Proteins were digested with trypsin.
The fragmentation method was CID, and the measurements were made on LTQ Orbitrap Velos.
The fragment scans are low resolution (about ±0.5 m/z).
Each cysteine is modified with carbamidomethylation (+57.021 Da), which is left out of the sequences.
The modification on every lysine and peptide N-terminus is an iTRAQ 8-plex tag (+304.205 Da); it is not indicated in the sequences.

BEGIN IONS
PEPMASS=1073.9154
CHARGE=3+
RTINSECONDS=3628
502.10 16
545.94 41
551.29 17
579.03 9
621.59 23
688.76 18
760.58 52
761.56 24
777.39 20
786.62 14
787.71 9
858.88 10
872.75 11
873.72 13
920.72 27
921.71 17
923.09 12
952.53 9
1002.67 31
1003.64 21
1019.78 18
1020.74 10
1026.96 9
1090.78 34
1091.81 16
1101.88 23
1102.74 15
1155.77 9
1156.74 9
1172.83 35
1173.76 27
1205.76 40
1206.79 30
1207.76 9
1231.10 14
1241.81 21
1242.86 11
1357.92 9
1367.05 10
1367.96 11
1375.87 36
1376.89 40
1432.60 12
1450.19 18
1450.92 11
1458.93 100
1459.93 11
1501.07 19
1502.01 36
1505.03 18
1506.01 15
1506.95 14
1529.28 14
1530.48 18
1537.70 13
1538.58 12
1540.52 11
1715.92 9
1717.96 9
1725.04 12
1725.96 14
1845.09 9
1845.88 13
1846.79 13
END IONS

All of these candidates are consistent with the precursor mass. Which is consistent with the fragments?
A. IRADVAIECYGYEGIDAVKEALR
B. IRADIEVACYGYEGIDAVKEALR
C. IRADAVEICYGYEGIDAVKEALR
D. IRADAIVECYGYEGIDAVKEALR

B. Count the b and y ions that match: 18 for A, 23 for B, 18 for C and 18 for D.

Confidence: 99%
Fragment ions:
- y(5), 920.72
- y(6), 1019.78
- y(7), 1090.78
- y(7)(2+), 545.94
- y(8), 1205.76
- y(10), 1375.87
- y(10)(2+), 688.76
- y(11), 1505.03
- y(13), 1725.04
- y(19)(2+), 1231.10
- b(4), 760.58
- b(5), 873.72
- b(6), 1002.67
- b(6)(2+), 502.10
- b(8), 1172.83
- b(12), 1715.92
- b(12)(2+), 858.88
- b(13), 1845.09
- b(13)(2+), 923.09
- b(19)(2+), 1367.05
- b(8)-NH3, 1155.77
- y(10)-H2O or b(19)-H2O(2+), 1357.92
- b(4)+i, 761.56
- y(5)+i, 921.71
- b(6)+i, 1003.64
- y(6)+i, 1020.74
- y(7)+i, 1091.81
- b(8)+i, 1173.76
- y(8)+i, 1206.79
- y(11)+i, 1506.01
- y(13)+i, 1725.96